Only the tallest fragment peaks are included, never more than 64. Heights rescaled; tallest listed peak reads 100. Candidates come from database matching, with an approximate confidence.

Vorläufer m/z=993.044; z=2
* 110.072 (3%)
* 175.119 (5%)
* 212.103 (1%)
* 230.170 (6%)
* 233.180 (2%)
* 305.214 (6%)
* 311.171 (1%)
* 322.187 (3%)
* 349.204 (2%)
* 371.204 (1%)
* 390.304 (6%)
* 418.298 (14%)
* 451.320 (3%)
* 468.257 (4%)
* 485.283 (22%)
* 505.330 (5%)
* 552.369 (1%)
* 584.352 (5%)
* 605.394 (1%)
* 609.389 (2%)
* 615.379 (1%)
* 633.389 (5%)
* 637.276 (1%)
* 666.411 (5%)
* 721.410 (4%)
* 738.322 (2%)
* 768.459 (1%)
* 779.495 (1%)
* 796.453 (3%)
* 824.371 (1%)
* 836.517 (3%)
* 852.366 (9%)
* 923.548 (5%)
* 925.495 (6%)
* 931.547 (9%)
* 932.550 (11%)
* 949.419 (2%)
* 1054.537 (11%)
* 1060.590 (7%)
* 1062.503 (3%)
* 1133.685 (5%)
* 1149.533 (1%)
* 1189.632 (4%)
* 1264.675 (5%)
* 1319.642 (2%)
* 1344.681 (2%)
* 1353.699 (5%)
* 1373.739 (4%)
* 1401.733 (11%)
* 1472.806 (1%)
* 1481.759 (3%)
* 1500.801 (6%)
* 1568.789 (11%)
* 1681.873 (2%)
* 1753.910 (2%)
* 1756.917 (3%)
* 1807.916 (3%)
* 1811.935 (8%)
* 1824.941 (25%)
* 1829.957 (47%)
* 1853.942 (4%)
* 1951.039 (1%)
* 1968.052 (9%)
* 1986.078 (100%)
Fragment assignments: imm. H 110.072 | y1+ 175.119 | whole tag 305.214 | int(VPN) 311.171 | y3-NH3+ 371.204 | a1+ 390.304 | b1+ 418.298 | y4-NH3+ 468.257 | y4+ 485.283 | b2+ 505.330 | y5+ 584.352 | a3+ 605.394 | b3-H2O+ 615.379 | b3+ 633.389 | y6+ 721.410 | a4+ 768.459 | b4+ 796.453 | b5+ 925.495 | y8+ 931.547 | y8+ M+1 932.550 | b6+ 1054.537 | y9+ 1060.590 | y10+ 1189.632 | b8+ 1264.675 | a9+ 1373.739 | b9+ 1401.733 | a10+ 1472.806 | b10+ 1500.801
Proposed sequence: [TMTpro]-LSQYEEPLHVPNVR
Match confidence: very strong, 99%
Other contenders: none
PTMs: a TMTpro tag on the N-terminus
Elemental formula: C83[13C]7H142N22[15N]2O26
Calculated mass: 1984.0703 Da
Bond coverage: 10 of 13
Protein match: Propionyl-CoA carboxylase alpha chain, mitochondrial-like (LOC103048540, A0A9F2R0H1)
Residues: 436-449
Protein's organism: Python bivittatus
Order not fixed by the main ion series: P7-L8, P11-V13

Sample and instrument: In terms of species, the sample is from Python bivittatus. Ventricle lysed in SDS buffer, reduced/alkylated, SP3 digestion with Lys-C/trypsin, TMTpro 16-plex labelling, high-pH reversed-phase fractionation into 12 fractions, nano C18 LC on Q Exactive HF-X, HCD MS2 data-dependent top-15. Recorded for this sample: material: heart ventricle tissue; mixed: pooled feeding timepoints (TMT multiplex). Proteolysis: trypsin. The mass spectrometer was Q Exactive HF-X. Fragments with a clear isotope pattern were recalculated as singly charged ions.